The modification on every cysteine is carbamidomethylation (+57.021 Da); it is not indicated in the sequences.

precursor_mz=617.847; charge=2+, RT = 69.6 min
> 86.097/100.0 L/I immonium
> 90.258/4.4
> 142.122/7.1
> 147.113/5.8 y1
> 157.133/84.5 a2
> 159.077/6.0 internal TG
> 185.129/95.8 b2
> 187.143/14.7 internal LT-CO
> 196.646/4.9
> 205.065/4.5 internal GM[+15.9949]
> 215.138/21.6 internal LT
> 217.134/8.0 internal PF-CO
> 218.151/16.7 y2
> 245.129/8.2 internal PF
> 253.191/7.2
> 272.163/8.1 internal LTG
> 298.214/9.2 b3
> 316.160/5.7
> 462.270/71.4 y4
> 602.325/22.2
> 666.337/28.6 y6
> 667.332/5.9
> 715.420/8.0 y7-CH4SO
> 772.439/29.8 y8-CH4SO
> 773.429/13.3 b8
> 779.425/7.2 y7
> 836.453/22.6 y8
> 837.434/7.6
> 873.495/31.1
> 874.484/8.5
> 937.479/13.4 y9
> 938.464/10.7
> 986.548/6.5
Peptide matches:
  ALLTGLGM[+15.9949]PFAK - confident, 99%
Modified residues: oxidation on M8
Formula: C57H95N13O15S
Calculated mass: 1233.6791 Da
Intensity explained: 83%
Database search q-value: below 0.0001
Source protein: Large ribosomal subunit protein uL5 (rplE, Q97SV1)
Location: 169-180
Organism: Streptococcus pneumoniae
Precursor neutral mass: 1233.679 Da

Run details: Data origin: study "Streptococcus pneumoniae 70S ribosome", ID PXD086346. The material is from Streptococcus pneumoniae TIGR4. Purified 70S ribosomes were lysed in LDS buffer with nuclease. 20 µg of protein was run partway into a 10% Bis-Tris gel and Coomassie stained. Each lane was cut into three slices and digested with trypsin. LC-MS/MS on a Q Exactive HF. Sample details: strain: TIGR4; material: purified 70S ribosome; genotype: wild type; extract: in-gel trypsin digest, three gel slices. Proteins were cut into peptides with trypsin. The measurements were made on Q Exactive HF.